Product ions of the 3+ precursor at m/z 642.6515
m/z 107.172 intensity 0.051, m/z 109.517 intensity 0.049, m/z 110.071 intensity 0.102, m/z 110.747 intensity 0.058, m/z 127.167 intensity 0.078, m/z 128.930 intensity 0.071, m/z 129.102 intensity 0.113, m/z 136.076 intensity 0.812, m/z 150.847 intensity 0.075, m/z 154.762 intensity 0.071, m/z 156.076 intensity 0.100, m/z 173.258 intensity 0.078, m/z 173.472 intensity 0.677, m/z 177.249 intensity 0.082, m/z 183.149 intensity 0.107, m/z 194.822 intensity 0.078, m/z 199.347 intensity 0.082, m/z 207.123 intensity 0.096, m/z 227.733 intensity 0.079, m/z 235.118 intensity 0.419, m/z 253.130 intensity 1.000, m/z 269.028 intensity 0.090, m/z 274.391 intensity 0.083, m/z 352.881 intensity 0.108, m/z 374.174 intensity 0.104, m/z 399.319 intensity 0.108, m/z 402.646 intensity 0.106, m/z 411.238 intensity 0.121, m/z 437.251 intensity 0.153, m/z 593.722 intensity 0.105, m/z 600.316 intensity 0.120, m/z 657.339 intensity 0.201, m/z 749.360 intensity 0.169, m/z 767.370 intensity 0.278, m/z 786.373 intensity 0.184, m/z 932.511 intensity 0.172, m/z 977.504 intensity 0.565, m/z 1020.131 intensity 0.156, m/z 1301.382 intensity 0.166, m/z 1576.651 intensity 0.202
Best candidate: GDGVTHTVPIYEGYALPH
Certainty: fairly confident, 90%
Lower-ranked matches: none found
Modifications: none | Molecular formula: C88H128N22O27 | Intensity explained: 55% | Bonds covered: 8 of 17 | Observed mass: 1924.933 Da
Explained peaks:
156.076	y1
253.130	y2
437.251	y4
600.316	y5
657.339	y6
786.373	y7
767.370	b8
977.504	b10
235.118	y2-H2O
749.360	b8-H2O
110.071	H immonium
136.076	Y immonium

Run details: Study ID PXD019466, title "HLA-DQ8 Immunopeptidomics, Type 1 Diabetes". Sample origin: Homo sapiens. Peptides presented by HLA-DQ8 were immunopurified from one EBV-transformed B lymphoblastoid cell line to identify linear, spliced and modified peptides. The design is a single sample split into HPLC fractions, with no comparison between conditions. The sample: material: B lymphoblastoid cells (EBV-transformed), HLA-DQ8 immunopurified peptides; extract: anti-HLA-DQ immunoaffinity, acid elution. Enzyme: none (no digestion step). Instrument of acquisition: Orbitrap Fusion.